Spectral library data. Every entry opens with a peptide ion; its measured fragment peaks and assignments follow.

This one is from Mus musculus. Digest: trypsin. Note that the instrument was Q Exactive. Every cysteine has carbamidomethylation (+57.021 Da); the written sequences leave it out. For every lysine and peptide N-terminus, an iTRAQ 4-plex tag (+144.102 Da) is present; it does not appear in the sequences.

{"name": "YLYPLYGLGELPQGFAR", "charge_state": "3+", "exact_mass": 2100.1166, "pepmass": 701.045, "mzs": [120.081,136.076,143.118,145.109,159.092,171.113,175.119,183.149,187.071,226.119,259.152,283.140,291.215,300.154,308.173,338.182,341.190,344.241,372.236,421.257,450.246,487.263,556.325,572.354,578.305,583.321,584.320,600.348,657.364,658.330,675.357,681.373,683.385,766.462,788.442,794.458,917.484,974.506,1014.543,1144.612], "intensities": [9,51,6,9,5,6,14,5,9,11,25,6,9,5,11,12,8,5,14,27,12,100,21,8,9,5,84,44,7,9,91,7,29,6,20,40,10,39,17,9], "annotation": ["imm F","imm Y","GL-28 internal","whole tag","","GL internal","y1","","GE internal","PQ internal","","PQG internal","","LGE internal","b1","y6^2","","","","b2","y4","","a3","","y5","","b3","","","y6-17","y6","b4","","a5","y7","b5","y8","y9","b7","y11"]}
Match probability: 0.99

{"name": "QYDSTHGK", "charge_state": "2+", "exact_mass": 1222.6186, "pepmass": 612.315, "mzs": [110.071,113.071,138.055,145.109,162.135,163.118,175.119,178.210,195.087,228.183,245.173,273.168,291.215,308.172,348.236,355.069,357.067,436.231,438.218,455.244,456.228,485.295,534.231,551.258,552.299,586.342,595.304,603.308,603.804,620.281,638.291,673.375,721.326,739.337,788.402,848.406,951.465,1061.510,1062.500,1079.522], "intensities": [36,6,6,65,7,15,50,6,7,6,19,47,37,9,100,13,16,9,7,8,7,62,7,48,24,15,41,13,22,6,9,56,14,8,26,8,54,21,49,64], "annotation": ["imm H","","","whole tag","","","","","HG internal","","a1","b1","y1","","y2","","","b2","","","","y3","b3-17","b3","","y4","","precursor-18^2","precursor-17^2","b4-18","b4","y5","b5-18","b5","y6","","y7","","",""]}
Match probability: 0.99

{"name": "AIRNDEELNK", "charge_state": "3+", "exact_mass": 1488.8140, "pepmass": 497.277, "mzs": [102.055,110.071,136.076,145.108,163.118,175.119,195.158,228.182,291.215,309.192,312.165,321.712,336.227,347.167,348.237,350.222,357.704,378.247,386.253,388.231,402.245,405.257,422.225,472.750,480.257,486.746,508.266,510.233,518.342,570.301,607.336,649.380,673.363,678.372,749.410,776.427,848.489,848.594,850.431,972.488], "intensities": [11,37,15,41,27,27,8,14,100,10,13,8,8,12,19,12,27,18,11,10,11,28,9,9,15,18,23,11,13,9,9,10,26,10,19,10,22,12,9,13], "annotation": ["imm E","","","whole tag","","","","","y1","","","","","","","","b5^2","","","y2-17","","y2","b6^2","","","b7^2","","","y3","","","","","","","y5","","","","b7"]}
Match probability: 0.99

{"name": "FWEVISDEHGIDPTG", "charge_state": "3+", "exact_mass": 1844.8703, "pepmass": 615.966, "mzs": [102.055,110.071,120.081,130.065,136.076,141.102,145.109,159.092,163.118,171.113,175.119,195.088,201.123,243.134,256.130,291.215,292.177,300.171,369.194,374.158,392.264,404.297,423.199,489.316,503.259,530.330,607.300,620.360,644.315,672.823,673.324,677.361,687.378,706.369,716.409,733.442,754.299,786.877,933.555,1150.555], "intensities": [17,63,48,20,27,22,47,36,19,27,44,14,18,13,15,71,30,14,14,17,14,33,17,77,15,13,100,40,14,16,19,14,13,70,22,14,40,34,15,15], "annotation": ["imm E","imm H","imm F","","","","whole tag","imm W","","","","","","","y3-18","","b1","","","","","","HGID internal","","","","b3","","b9^2","b10^2","b10^2 13C","","","b4","","","","b12^2","","b8"]}
Match probability: 0.99

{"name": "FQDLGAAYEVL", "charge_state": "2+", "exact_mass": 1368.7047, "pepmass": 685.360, "mzs": [102.055,104.053,120.081,136.076,145.109,149.045,169.134,175.119,178.211,183.149,201.123,207.113,221.084,225.043,230.113,291.215,293.113,326.171,341.018,342.018,355.070,356.070,359.028,360.029,374.158,404.299,430.090,478.242,535.264,577.310,589.274,616.306,643.393,648.348,676.379,705.368,763.376,776.407,839.446,847.443], "intensities": [10,9,24,100,14,11,7,12,9,15,8,8,15,10,11,32,10,11,27,27,16,19,22,23,9,11,15,23,34,40,8,19,8,14,29,32,8,49,8,48], "annotation": ["imm E","","imm F","imm Y","whole tag","","","","","","","","","","","","","","","","","","","","","","","","b3","","","","","b4","","b5","","b6","","b7"]}
Match probability: 0.98